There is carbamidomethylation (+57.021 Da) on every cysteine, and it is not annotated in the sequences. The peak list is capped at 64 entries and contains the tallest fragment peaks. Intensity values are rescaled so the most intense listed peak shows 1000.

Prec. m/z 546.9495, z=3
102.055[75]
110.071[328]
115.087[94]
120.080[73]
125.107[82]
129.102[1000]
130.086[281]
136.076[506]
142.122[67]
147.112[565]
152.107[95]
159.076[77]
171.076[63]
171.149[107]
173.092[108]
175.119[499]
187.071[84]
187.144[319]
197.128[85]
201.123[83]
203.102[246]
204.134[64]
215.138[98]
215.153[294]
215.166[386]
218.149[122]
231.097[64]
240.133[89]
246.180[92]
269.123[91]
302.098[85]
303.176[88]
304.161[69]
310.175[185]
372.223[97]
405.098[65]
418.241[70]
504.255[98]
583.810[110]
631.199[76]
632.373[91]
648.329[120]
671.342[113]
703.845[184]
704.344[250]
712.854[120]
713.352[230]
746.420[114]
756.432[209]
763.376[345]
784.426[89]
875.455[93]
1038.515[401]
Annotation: 102.055 is imm. E | 129.102 is y1-H2O | 130.086 is y1-NH3 | 136.076 is imm. Y | 147.112 is y1 | 187.144 is a2 | 197.128 is b2-H2O | 215.138 is b2 | 418.241 is y3 | 583.810 is y9^2+ | 632.373 is y5 | 648.329 is y10^2+ | 703.845 is y11-H2O^2+ | 704.344 is y11-NH3^2+ | 712.854 is y11^2+ | 746.420 is y6 | 763.376 is y12^2+ | 875.455 is y7 | 1038.515 is y8
Peptide: LTEEKYENTIDRK [very strong]
Chemical formula: C70H115N19O26
Precursor mass error: +0.4 ppm
Bonds covered: 10 of 12
Residues the ladder does not order: T9-I10, D11-R12

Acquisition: Sample details: organism: microbial mat metagenome (Epsilon- and Gammaproteobacteria); material: filamentous microbial biofilm; setting: shallow-water marine gas vent, about 3 m depth; extract: total protein, Laemmli buffer and urea, in-gel trypsin digest; method: label-free nanoLC-MS/MS, C18, Q Exactive HF, data-dependent acquisition. Digestion of the proteins employed trypsin.